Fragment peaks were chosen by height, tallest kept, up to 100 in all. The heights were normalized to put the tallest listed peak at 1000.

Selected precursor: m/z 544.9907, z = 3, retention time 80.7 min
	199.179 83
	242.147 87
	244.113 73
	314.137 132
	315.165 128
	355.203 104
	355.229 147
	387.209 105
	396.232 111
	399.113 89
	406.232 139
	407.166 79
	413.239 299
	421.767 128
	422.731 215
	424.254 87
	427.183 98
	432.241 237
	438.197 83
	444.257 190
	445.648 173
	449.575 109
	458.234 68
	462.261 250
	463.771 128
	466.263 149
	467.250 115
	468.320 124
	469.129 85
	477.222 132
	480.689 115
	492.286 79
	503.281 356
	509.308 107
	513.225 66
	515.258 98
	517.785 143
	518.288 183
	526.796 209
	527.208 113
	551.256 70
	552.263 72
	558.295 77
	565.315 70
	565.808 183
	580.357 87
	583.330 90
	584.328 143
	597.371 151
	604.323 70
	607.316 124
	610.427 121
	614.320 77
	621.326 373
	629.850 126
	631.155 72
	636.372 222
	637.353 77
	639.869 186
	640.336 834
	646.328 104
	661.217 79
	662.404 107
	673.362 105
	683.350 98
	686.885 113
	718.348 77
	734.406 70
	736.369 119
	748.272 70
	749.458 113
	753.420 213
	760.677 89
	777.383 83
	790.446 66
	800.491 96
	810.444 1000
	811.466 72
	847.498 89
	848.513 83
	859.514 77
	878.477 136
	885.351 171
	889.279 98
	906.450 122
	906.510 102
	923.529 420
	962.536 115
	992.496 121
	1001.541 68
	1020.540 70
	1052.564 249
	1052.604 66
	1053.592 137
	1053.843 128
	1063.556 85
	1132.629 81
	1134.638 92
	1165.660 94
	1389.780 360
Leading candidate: ILQLLELGIHADGLK
Assignment confidence: 0.99
Mods: none
Chemical formula: C75H129N19O21
Calculated mass: 1631.9610 Da
Error: -6.6 ppm
Share of listed intensity explained: 39%
From protein: Vitellogenin 3, phosvitinless (vtg3, A0A8D0AVN1)
Protein positions: 674-688
Observed mass: 1631.950 Da
Peak annotations:
810.444 y8
640.336 y6
923.529 y9
1389.780 y13-NH3
503.281 y5
413.239 int. LELG
462.261 y9 2+
1052.564 y10
432.241 y4
753.420 y7
526.796 y10 2+
639.869 y12 2+
518.288 y10-H2O 2+ isotope
355.229 b3
517.785 y10-H2O 2+
468.320 b4
906.510 y9-NH3
1165.660 y11
583.330 y11 2+
199.179 a2

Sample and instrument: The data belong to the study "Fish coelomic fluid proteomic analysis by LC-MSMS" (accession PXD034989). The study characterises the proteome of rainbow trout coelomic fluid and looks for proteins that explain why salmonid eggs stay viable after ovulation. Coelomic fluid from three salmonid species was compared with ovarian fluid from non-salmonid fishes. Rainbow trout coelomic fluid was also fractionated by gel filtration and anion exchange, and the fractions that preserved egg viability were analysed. Digested with trypsin. Measurements were performed with timsTOF Pro as the instrument.